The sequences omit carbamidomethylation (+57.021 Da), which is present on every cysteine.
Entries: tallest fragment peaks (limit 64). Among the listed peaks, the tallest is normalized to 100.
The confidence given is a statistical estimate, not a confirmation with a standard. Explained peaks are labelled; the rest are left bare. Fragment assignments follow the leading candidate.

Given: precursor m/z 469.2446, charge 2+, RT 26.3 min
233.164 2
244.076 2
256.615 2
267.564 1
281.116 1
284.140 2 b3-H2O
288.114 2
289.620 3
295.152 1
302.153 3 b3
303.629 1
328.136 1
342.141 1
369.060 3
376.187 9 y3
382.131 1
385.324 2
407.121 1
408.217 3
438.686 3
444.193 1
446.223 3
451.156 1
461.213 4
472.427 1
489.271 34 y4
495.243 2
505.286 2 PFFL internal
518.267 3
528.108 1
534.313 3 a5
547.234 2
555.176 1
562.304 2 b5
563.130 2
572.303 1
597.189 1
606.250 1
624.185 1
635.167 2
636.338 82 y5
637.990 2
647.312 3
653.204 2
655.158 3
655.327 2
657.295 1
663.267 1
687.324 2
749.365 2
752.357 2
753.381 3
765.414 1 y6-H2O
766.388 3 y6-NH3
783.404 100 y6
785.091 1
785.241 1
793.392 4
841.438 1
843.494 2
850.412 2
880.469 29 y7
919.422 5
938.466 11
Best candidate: GPFFLNDK (prob. 0.99)
Precursor mass error: +4.4 ppm | Share of listed intensity explained: 71% | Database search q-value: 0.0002 | Precursor neutral mass: 936.475 Da | Order not shown by the fragments: N6-K8

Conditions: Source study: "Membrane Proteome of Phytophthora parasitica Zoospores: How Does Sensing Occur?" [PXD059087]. Source organism: Phytophthora nicotianae. Sample details: material: zoospore flagella membrane fraction; time: zoospore stage; medium: V8 liquid medium, then 2% water agar for 7 days, zoospores released in water; extract: membrane-enriched (Mem-PER), SDS-PAGE gel band in-gel tryptic digest. Enzyme used for proteolysis: trypsin. Note that the instrument was timsTOF Pro.